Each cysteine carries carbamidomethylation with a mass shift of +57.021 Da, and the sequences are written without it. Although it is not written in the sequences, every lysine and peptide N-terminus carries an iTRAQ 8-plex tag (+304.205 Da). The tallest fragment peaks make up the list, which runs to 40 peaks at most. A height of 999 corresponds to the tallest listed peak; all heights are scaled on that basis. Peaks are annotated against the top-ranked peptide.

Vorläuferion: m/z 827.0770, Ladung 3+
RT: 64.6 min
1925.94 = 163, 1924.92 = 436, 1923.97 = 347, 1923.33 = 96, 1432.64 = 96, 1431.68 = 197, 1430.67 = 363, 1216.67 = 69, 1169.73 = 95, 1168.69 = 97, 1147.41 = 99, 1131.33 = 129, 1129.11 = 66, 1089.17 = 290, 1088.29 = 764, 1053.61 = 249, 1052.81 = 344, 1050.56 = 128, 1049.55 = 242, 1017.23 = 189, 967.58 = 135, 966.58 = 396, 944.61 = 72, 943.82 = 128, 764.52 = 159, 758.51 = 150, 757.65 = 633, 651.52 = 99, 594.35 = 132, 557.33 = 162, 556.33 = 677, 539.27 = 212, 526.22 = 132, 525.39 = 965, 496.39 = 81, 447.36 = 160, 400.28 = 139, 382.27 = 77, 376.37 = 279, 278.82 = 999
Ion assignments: y4^2 278.82, b1 376.37, b2 447.36, y9^2 525.39, y4-17 539.27, y4 556.33, y4 isotope 557.33, b3 594.35, b4 651.52, y13^2 757.65, b5 764.52, y17^2 943.82, b7 966.58, b7 isotope 967.58, y18^2 1017.23, y9 1049.55, y9 isotope 1050.56, y19^2 1052.81, b9 1216.67, b11 1430.67, b11 isotope 1431.68, b16 1923.97, b16 isotope 1924.92
ID: AAFGISDSYVDGSSFDPQRR
Est. probability: 99%
Other candidates: n/a
Mods: only the fixed ones
Molecular formula: C101[13C]7H163N30[15N]O36
Monoisotopic mass: 2478.2082 Da
Backbone bonds with an ion: 9 of 19
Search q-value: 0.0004

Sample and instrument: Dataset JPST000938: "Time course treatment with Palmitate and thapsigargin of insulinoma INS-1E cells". Species sampled: Rattus rattus. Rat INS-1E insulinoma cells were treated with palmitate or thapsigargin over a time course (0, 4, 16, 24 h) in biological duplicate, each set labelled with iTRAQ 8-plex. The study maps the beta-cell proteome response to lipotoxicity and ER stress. Sample conditions: material: INS-1E insulinoma cells; strain: INS-1E. The sample was digested using trypsin. Instrument and fragmentation method: LTQ Orbitrap Velos, CID. Expect fragment mass errors of up to 0.5 m/z.